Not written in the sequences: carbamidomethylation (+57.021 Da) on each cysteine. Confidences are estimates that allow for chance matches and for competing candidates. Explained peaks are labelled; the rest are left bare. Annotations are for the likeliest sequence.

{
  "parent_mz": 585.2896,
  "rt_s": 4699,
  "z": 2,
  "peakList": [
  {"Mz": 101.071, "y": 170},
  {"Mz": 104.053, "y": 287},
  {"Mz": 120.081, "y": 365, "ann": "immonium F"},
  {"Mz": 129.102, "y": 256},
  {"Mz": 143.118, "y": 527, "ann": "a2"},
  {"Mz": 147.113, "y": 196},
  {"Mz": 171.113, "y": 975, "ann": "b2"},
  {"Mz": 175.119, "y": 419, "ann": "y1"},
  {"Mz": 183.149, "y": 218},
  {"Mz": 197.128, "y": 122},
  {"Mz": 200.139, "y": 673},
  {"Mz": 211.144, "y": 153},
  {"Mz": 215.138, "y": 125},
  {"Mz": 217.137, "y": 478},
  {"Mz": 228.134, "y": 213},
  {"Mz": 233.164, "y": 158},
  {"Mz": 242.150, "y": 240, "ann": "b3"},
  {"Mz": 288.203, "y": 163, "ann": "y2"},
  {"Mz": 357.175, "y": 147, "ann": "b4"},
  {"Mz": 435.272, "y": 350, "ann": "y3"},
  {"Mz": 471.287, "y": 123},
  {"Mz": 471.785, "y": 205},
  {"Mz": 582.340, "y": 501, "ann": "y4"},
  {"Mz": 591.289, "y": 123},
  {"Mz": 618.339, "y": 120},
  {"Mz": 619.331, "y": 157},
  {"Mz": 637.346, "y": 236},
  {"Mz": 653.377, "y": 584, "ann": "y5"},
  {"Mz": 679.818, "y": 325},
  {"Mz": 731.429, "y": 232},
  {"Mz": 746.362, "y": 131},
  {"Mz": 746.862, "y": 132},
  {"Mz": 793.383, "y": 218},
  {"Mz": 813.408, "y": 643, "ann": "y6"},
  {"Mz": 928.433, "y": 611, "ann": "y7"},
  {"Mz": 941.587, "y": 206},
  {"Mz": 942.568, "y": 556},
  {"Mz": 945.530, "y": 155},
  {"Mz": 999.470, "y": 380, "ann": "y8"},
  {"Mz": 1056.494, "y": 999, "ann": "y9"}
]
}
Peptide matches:
1. LGADCAFFIR - very high
Elemental formula: C53H80N14O14S; Mass error: -4.5 ppm; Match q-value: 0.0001; Precursor neutral mass: 1168.565 Da; Order not shown by the fragments: none

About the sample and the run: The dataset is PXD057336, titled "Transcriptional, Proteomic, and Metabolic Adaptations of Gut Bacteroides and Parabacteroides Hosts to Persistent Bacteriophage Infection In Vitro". Digestion protease: trypsin. Instrument: Orbitrap Exploris 480, HCD.